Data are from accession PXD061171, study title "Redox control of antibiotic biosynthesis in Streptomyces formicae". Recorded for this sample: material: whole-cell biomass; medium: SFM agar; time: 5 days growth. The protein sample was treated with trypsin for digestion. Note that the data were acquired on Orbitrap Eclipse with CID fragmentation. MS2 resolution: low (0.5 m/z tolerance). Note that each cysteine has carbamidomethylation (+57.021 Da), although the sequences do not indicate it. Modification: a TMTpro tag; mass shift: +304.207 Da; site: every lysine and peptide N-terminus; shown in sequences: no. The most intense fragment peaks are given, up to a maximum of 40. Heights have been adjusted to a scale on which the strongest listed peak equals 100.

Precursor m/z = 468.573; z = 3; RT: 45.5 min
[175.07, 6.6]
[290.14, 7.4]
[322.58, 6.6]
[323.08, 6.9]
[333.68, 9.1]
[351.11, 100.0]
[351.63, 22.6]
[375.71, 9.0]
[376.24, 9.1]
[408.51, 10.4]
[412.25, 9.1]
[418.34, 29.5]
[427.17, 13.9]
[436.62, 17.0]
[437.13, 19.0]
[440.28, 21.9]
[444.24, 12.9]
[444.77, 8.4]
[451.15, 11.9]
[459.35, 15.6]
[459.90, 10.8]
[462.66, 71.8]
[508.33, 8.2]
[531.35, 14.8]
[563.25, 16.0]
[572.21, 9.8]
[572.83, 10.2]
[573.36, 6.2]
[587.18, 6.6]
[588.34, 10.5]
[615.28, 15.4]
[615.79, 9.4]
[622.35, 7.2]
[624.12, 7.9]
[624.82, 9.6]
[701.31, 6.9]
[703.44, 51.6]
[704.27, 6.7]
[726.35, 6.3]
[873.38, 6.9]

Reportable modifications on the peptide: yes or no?
No, none to report.

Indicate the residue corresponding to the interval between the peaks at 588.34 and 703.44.
With a residue mass of 115.03, aspartate (D) matches the gap of 115.10.

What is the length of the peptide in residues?
10 residues in total.

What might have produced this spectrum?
{"LIGDGGCHDR": "very high, 99%"}

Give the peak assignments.
175.07 = y1, 290.14 = y2, 323.08 = y5++, 351.11 = y6++, 408.51 = y7++, 418.34 = b1, 427.17 = y3, 437.13 = y8++, 462.66 = precursor-H2O+++, 531.35 = b2, 587.18 = y4, 588.34 = b3, 615.28 = b9++, 701.31 = y6, 703.44 = b4, 704.27 = b4 isotope, 873.38 = y8